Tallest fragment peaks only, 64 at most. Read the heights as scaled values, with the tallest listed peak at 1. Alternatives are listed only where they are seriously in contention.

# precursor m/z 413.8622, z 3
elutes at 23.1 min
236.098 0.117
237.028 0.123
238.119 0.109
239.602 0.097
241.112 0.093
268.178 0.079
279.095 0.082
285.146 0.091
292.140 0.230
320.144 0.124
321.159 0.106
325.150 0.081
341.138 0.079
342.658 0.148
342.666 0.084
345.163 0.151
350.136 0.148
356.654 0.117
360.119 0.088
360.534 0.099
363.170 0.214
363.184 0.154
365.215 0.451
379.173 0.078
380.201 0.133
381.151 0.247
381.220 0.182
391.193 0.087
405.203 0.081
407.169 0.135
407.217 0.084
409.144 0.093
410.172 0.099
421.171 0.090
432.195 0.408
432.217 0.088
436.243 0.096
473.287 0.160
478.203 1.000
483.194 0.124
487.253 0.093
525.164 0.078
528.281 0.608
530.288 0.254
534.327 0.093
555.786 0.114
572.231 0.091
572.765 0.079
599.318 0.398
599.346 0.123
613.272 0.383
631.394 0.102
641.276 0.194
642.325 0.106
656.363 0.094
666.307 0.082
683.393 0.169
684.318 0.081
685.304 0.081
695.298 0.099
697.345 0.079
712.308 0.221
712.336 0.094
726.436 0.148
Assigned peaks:
- 239.602: b5(2+)
- 292.140: b3
- 345.163: b4-H2O
- 350.136: int. ADY
- 356.654: b7(2+)
- 363.184: b4
- 365.215: y3
- 381.151: int. GHAD
- 421.171: int. ADYA
- 478.203: b5
- 528.281: y4
- 599.318: y5
- 613.272: a6
- 641.276: b6
- 712.308: b7
Suggested sequence: PGHADYAYFAK, 0.98
Precursor mass error: -5.8 ppm
Intensity explained: 44%
From protein: Chorismate synthase (aroC, B8H3W7)
Location: 110-120
Measured neutral mass: 1238.565 Da
Residues the ladder does not order: P1-H3, F9-K11

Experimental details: organism=Caulobacter vibrioides NA1000. Sample conditions: strain: NA1000; medium: PYE. Digestion protease: trypsin. The peptides were measured on timsTOF Pro.